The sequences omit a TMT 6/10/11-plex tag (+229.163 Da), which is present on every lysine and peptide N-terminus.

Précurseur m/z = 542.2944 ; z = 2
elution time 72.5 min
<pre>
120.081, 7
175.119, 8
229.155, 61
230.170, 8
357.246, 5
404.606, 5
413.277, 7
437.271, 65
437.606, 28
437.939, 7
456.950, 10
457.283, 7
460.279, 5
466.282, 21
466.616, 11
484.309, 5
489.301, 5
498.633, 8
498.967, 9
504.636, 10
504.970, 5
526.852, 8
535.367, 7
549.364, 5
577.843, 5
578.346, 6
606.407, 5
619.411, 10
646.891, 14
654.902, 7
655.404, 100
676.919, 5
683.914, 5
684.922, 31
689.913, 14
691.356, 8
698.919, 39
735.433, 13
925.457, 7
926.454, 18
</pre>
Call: AFNEFAR, probability 90%
Mods: only the fixed ones | Error: +2.8 ppm | Share of listed intensity explained: 5% | Bond coverage: 2 of 6 | Protein: DNA topoisomerase 4 subunit B (parE, A0AAX0K289) | Neutral mass: 1082.574 Da
Annotated peaks:
120.081,imm F
175.119,y1
230.170,intact tag
691.356,b4

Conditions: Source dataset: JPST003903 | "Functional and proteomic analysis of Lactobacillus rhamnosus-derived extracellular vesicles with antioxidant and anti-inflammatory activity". Biological source: Lacticaseibacillus rhamnosus. Recorded for this sample: strain: BS-Pro-8 (KCTC 15876BP); material: bacterial vesicles (extracellular vesicles and cell-derived vesicles, pooled); method: TMT 6-plex, nano-LC C18, Orbitrap Exploris 480; tmt channels: extracellular vesicles and cell-derived vesicles. Protease for the digest: trypsin. Fragmented using HCD.